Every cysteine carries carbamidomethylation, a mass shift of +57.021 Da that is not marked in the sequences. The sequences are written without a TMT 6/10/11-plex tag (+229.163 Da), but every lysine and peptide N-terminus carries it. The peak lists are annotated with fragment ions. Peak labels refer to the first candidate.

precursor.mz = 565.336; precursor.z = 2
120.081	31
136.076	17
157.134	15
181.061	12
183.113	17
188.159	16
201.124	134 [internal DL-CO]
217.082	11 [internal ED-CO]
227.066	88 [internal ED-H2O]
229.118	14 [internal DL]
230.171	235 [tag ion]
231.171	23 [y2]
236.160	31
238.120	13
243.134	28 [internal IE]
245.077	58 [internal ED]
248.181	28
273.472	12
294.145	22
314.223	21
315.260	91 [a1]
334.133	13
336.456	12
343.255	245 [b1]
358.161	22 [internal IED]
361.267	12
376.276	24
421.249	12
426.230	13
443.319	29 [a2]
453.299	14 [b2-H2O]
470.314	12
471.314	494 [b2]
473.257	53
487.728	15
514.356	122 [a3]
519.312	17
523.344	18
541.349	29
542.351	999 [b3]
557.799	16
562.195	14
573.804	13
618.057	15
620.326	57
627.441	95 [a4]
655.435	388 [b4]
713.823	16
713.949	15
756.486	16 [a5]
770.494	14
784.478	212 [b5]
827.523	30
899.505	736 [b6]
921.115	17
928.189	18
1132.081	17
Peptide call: LQAIEDLV (confidence 98%)
Monoisotopic mass: 1128.6593 Da; Cleavages seen: 6 of 7; Source protein: Carnitine O-acetyltransferase (CRAT, P43155); Position in protein: 525-532; Taxon: Homo sapiens; Observed mass: 1128.657 Da; Stretches of unproven order: L7-V8

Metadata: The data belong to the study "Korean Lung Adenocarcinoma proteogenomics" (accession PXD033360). Species of origin: Homo sapiens. Sample details: material: lung tissue; clinical group: never-smoker lung adenocarcinoma without EGFR or ALK alteration; extract: tryptic peptides, high-pH reversed-phase fraction, global proteome; fraction: 14. The protein sample was treated with trypsin for digestion. Tandem mass spectra were obtained on Q Exactive by means of HCD fragmentation.